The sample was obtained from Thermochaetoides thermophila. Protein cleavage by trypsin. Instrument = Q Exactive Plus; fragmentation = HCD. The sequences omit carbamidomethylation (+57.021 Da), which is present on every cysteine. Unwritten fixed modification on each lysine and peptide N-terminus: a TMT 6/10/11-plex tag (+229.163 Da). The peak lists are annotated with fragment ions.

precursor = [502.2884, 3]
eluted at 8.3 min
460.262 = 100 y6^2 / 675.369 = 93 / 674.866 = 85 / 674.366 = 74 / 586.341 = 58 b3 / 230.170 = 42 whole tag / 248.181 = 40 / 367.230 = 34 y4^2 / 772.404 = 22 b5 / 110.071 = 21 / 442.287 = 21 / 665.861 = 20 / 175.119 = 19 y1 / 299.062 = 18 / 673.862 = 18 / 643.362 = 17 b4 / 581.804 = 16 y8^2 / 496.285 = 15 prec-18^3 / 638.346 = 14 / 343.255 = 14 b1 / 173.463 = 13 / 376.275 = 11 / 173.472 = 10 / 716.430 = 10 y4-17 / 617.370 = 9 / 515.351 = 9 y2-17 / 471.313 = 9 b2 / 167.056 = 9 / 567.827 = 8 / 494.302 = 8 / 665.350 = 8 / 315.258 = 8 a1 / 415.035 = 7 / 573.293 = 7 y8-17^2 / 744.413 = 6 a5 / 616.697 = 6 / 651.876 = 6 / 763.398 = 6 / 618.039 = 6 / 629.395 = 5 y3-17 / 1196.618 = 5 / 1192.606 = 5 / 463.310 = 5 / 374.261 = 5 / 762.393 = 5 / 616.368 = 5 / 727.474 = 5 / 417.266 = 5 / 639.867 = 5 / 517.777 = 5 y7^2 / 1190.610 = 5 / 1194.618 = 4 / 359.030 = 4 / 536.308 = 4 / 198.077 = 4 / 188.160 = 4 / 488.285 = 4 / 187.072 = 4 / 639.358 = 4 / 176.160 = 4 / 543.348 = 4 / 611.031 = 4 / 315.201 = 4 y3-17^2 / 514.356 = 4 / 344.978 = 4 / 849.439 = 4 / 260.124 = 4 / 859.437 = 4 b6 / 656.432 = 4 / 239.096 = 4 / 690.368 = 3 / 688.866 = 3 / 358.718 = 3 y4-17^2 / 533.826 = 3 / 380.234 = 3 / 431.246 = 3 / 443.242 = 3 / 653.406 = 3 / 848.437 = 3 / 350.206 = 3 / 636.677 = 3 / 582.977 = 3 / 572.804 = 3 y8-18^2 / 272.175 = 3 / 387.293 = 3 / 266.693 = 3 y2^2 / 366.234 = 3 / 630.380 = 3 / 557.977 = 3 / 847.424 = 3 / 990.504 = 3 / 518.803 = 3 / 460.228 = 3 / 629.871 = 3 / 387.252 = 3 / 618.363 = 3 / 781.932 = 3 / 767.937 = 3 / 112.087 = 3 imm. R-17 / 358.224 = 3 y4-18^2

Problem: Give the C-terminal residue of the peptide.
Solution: Residue: arginine (R).

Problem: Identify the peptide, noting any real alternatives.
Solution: IQDGESNKR (99%)

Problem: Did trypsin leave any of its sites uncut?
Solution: Missed cleavage count: 1; located after K8.

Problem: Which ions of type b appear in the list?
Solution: b1, b2, b3, b4, b5 and b6.

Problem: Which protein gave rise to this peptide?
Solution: Putative fkbp12-associated protein (CTHT_0056760, G0SCC8, Chaetomium thermophilum), residues 1186 to 1194.

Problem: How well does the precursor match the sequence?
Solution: Compared with the calculated m/z (502.2876), the error amounts to +1.5 ppm.